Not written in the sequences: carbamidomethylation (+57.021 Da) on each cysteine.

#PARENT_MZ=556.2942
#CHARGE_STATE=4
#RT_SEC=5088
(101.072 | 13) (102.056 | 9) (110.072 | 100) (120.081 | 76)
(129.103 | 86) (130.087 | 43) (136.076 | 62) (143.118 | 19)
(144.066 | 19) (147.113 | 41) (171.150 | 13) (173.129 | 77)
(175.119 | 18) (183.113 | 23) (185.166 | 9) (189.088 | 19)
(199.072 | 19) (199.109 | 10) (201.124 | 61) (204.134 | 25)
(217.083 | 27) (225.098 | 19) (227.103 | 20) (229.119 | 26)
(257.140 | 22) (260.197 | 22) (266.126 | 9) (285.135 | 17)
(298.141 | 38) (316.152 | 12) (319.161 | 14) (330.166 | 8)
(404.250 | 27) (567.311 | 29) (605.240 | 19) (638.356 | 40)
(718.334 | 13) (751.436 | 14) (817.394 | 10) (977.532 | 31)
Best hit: IDTVVISHQHDPEIAYGSLK (90%)
Mods: none
Error: +4.4 ppm
Bond coverage: 9 of 19
Protein: S-adenosylmethionine synthase (metK, A0AA87NRU6)
Order taken from the database: I1-D2, V4-D11, P12-E13, G17-S18
Fragment ions: Imm-H = 110.07, y1-H2O = 129.10, Imm-Y = 136.08, a2 = 201.12, y1-NH3 = 130.09, y1 = 147.11, y6 = 638.36, internal DTV-H2O = 298.14, y9 = 977.53, y5 = 567.31, internal DT = 217.08, y4 = 404.25, b2 = 229.12, y2 = 260.20, internal PE = 227.10, internal SH = 225.10, internal DT-H2O = 199.07, internal DT-CO = 189.09, y7 = 751.44, Imm-Q = 101.07, internal DTV = 316.15, internal PE-CO = 199.11, internal HQ = 266.13, Imm-E = 102.06, b3 = 330.17

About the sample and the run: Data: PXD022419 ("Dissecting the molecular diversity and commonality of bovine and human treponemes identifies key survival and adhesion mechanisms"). The sample: organism: Treponema sp. T19; material: cell pellet. Proteins were cut into peptides with trypsin. Instrument for these spectra: Q Exactive.